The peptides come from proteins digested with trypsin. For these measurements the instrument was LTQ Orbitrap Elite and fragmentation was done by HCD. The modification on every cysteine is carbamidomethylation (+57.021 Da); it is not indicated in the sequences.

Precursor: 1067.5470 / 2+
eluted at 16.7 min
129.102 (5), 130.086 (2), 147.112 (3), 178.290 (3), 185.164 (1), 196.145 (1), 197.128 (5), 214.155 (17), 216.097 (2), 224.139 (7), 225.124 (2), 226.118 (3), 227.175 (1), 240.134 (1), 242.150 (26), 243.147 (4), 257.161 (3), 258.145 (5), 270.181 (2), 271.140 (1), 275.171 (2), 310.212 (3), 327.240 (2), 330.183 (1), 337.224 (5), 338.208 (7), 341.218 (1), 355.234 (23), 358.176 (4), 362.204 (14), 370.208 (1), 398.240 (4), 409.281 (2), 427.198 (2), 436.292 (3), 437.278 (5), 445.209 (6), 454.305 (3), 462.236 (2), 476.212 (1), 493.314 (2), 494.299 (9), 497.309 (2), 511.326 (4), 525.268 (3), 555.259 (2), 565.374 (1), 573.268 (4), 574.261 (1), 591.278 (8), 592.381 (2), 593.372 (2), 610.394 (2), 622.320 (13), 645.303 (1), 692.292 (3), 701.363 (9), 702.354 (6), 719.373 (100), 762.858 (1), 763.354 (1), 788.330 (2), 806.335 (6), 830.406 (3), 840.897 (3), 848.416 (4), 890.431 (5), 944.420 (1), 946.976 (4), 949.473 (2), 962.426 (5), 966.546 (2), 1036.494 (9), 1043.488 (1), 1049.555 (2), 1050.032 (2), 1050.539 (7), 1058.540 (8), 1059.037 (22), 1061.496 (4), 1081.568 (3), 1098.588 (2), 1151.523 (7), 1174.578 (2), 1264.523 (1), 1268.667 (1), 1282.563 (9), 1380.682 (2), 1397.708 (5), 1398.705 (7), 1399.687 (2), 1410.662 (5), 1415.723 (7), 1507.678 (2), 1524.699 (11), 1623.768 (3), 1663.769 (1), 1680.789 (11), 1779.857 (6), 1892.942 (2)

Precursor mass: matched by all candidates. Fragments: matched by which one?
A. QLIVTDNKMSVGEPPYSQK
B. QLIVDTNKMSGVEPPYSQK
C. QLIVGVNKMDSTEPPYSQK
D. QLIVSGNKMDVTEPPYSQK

C; QLIVGVNKMDSTEPPYSQK.

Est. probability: 99%
Identified fragments:
| m/z | ion |
|---|---|
| 719.373 | y6 |
| 242.150 | b2 |
| 355.234 | b3 |
| 1059.037 | precursor-17^2+ |
| 214.155 | a2 |
| 362.204 | y3 |
| 622.320 | y5 |
| 1680.789 | y15 |
| 1524.699 | y13 |
| 1282.563 | y11 |
| 494.299 | b5-17 |
| 701.363 | y6-18 |
| 1036.494 | y9 |
| 1058.540 | precursor-18^2+ |
| 1415.723 | b13 |
| 224.139 | b2-18 |
| 338.208 | b3-17 |
| 1151.523 | y10 |
| 1398.705 | b13-17 |
| 1779.857 | y16 |
| 445.209 | int. PPYS |
| 1410.662 | y12 |
| 890.431 | y16^2+ |
| 337.224 | b3-18 |
| 258.145 | y2-17 |
| 1397.708 | b13-18 |
| 129.102 | y1-18 |
| 437.278 | b4-17 |
| 243.147 | int. NK |
| 573.268 | int. PPYSQ |
| 946.976 | y17^2+ |
| 358.176 | int. PPY |
| 848.416 | y7 |
| 511.326 | b5 |
| 454.305 | b4 |
| 840.897 | y15^2+ |
| 525.268 | y4 |
| 830.406 | y7-18 |
| 436.292 | b4-18 |
| 147.112 | y1 |
| 1081.568 | b10-17 |
| 257.161 | y2-18 |
| 1623.768 | y14 |
| 275.171 | y2 |
| 1098.588 | b10 |
| 610.394 | b6 |
| 225.124 | b2-17 |
| 593.372 | b6-17 |
| 966.546 | b9-17 |
| 493.314 | b5-18 |
| 270.181 | int. IVG |
| 1892.942 | y17 |
| 327.240 | a3 |
| 216.097 | int. SQ |
| 1507.678 | y13-17 |
| 592.381 | b6-18 |
| 130.086 | y1-17 |
| 370.208 | int. VGVN |
| 476.212 | int. PYSQ |
| 1663.769 | y15-17 |
| 763.354 | y13^2+ iso1 |
| 1268.667 | b12-18 |
| 227.175 | int. LI |
| 762.858 | y13^2+ |
| 271.140 | int. GVN |